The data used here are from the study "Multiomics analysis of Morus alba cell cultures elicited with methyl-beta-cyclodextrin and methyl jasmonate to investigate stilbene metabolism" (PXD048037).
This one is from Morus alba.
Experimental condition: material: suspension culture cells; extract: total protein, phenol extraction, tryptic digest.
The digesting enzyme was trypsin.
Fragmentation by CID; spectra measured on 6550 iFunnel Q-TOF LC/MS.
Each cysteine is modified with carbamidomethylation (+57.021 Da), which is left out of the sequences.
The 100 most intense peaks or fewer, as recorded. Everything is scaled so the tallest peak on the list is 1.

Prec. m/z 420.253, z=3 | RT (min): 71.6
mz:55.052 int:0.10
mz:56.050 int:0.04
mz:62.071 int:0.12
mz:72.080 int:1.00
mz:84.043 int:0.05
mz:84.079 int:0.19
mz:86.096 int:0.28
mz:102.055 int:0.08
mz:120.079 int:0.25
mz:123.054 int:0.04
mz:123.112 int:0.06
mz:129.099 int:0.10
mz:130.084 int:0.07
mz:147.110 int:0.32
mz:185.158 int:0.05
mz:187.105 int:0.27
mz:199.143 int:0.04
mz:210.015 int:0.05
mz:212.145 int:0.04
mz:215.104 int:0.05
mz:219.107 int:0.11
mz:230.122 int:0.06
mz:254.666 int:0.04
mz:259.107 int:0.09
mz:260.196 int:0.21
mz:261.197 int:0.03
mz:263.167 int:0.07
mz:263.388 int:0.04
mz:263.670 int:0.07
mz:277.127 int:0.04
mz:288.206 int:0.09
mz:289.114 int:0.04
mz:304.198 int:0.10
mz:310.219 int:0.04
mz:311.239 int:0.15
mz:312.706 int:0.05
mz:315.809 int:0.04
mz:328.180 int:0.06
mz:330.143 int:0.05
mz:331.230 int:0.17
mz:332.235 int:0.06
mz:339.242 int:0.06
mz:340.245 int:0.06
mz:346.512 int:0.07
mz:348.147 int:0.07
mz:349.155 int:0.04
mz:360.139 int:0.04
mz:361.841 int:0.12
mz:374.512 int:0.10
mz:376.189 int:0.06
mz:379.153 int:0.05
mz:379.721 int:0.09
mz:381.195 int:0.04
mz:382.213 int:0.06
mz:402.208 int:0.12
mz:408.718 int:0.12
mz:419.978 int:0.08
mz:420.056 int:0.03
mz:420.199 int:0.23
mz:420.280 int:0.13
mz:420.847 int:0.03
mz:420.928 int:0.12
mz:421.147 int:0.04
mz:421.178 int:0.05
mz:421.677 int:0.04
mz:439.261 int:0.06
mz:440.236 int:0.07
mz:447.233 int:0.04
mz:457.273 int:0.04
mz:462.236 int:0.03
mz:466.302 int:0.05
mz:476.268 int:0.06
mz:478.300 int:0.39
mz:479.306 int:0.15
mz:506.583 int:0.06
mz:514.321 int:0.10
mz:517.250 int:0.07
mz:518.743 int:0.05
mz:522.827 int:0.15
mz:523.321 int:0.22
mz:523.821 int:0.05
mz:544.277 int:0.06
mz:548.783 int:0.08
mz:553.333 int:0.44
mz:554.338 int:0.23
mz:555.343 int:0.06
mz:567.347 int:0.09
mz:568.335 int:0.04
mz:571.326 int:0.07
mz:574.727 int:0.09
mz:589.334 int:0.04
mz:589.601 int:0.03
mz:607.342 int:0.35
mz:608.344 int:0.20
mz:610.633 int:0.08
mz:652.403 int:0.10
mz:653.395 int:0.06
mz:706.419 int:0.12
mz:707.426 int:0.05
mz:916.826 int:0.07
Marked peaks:
147.110 y1
260.196 y2
331.230 y3
478.300 y4
607.342 y5
706.419 y6
522.827 y9 2+
215.104 b2
553.333 b5
652.403 b6
130.084 y1-NH3
589.334 y5-H2O
514.321 y9-NH3 2+
382.213 b7-H2O 2+
187.105 a2
72.080 V immonium
84.043 E-H2O immonium
86.096 L/I immonium
102.055 E immonium
120.079 F immonium
261.197 y2 isotope
332.235 y3 isotope
479.306 y4 isotope
554.338 b5 isotope
555.343 b5 2nd isotope
608.344 y5 isotope
707.426 y6 isotope
Candidate: DVKPIVEFALK
Match confidence: confident
Could also be: nothing close
Modifications: none; Calculated monoisotopic mass: 1257.7333 Da; Observed mass: 1257.737 Da; Residues whose order the peaks leave open: D1-V2, K3-I5